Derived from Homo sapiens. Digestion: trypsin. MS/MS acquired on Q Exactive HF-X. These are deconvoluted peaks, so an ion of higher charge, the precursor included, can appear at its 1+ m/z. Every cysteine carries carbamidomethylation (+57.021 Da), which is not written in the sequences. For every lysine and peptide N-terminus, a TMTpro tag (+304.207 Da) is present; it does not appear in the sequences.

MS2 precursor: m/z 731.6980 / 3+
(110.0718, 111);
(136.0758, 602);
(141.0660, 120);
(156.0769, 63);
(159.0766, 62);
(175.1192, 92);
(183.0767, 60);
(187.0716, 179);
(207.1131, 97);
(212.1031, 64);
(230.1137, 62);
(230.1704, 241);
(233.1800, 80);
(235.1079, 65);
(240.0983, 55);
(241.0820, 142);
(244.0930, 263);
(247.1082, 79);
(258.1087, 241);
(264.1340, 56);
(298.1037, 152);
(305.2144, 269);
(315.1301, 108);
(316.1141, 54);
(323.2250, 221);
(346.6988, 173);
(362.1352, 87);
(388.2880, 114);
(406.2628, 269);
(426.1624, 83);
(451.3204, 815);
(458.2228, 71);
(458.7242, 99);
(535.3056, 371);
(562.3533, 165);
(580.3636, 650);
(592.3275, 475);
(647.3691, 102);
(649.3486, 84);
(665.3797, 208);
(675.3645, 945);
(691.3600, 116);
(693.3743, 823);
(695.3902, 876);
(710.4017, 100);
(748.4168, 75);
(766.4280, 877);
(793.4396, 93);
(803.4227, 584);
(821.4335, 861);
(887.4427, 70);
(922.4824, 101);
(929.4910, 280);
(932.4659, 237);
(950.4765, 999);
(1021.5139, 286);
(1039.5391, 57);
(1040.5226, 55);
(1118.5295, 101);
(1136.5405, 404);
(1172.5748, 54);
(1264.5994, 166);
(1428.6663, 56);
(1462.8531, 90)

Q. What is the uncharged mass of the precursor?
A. Applying (m/z − 1.00728) × 3 yields 2192.072 Da.

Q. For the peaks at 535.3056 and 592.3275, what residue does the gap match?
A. Peak-to-peak difference 57.0219; matches glycine (G), residue mass 57.0215.

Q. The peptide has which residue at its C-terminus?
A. K = lysine.

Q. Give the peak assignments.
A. 451.3204 [y1], 580.3636 [y2], 695.3902 [y3], 766.4280 [y4], 929.4910 [y5], 1172.5748 [y7], 406.2628 [b1], 535.3056 [b2], 592.3275 [b3], 693.3743 [b4], 821.4335 [b5], 950.4765 [b6], 1021.5139 [b7], 1136.5405 [b8], 1264.5994 [b9], 562.3533 [y2-18], 748.4168 [y4-18], 1039.5391 [y6-18], 1040.5226 [y6-17], 675.3645 [b4-18], 803.4227 [b5-18], 932.4659 [b6-18], 1118.5295 [b8-18], 665.3797 [a4], 793.4396 [a5], 922.4824 [a6], 141.0660 [int. GT-18], 159.0766 [int. GT], 187.0716 [int. EG], 207.1131 [int. YA-28], 212.1031 [int. TQ-18], 230.1137 [int. TQ], 235.1079 [int. YA], 240.0983 [int. QE-18], 244.0930 [int. DQ], 258.1087 [int. QE], 298.1037 [int. EAD-18], 315.1301 [int. ADQ], 316.1141 [int. EAD], 136.0758 [immonium Y], 305.2144 [whole tag]

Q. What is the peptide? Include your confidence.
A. TEGTQEADQYADEK
Estimated probability: 0.99

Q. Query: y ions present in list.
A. y1, y2, y3, y4, y5 and y7.

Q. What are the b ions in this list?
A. b1, b2, b3, b4, b5, b6, b7, b8 and b9.

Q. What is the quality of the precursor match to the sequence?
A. Calculation gives m/z 731.6983, hence an error of -0.4 ppm.